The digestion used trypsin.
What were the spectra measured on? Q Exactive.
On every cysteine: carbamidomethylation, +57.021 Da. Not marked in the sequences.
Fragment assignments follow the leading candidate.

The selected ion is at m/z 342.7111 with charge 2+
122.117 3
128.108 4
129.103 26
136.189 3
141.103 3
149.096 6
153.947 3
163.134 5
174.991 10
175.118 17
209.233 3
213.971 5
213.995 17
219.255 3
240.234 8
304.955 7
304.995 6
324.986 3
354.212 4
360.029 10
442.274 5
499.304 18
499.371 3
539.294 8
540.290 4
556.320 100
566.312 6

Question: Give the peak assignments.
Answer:
  175.12 y1 +R
  442.27 y4 +GPL
  499.30 y5 +G
  556.32 y6 +G
  539.29 y6-17

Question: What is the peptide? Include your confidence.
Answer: KGGGPLR
Match confidence: very high, 99%

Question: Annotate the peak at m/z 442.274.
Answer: The ion y4 accounts for m/z 442.274: the last 4 residues (GPLR), charge 1+.

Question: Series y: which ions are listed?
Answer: y1, y4, y5 and y6.

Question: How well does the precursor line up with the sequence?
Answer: The m/z should be 342.7112 in theory, so the error is -0.3 ppm.

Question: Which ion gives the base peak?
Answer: m/z 556.320: y6, the last 6 residues (GGGPLR), charge 1+.